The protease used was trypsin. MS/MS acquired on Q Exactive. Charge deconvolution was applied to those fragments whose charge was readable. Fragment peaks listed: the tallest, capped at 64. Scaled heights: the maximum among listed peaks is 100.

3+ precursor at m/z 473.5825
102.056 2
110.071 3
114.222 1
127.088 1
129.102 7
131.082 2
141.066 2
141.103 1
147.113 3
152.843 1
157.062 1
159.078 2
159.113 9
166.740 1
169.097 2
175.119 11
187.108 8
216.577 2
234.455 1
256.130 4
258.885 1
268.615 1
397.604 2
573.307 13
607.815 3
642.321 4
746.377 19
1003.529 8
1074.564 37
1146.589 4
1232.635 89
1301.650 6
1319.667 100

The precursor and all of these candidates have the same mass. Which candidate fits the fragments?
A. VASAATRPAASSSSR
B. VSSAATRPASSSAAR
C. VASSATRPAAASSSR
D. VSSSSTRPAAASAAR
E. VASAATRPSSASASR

VSSAATRPASSSAAR, labeled B. Matched ions (b and y): 2 for A, 8 for B, 5 for C, 5 for D and 2 for E.

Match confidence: confident, 99%
Labelled peaks: internal SA-28 at 131.082, internal SA-18 at 141.066, internal SA at 159.078, a2 at 159.113, b2-18 at 169.097, y1 at 175.119, b2 at 187.108, b3-18 at 256.130, y12^2 at 573.307, y13-18^2 at 607.815, y8 at 746.377, y10 at 1003.529, y11 at 1074.564, y13 at 1232.635, y14-18 at 1301.650, y14 at 1319.667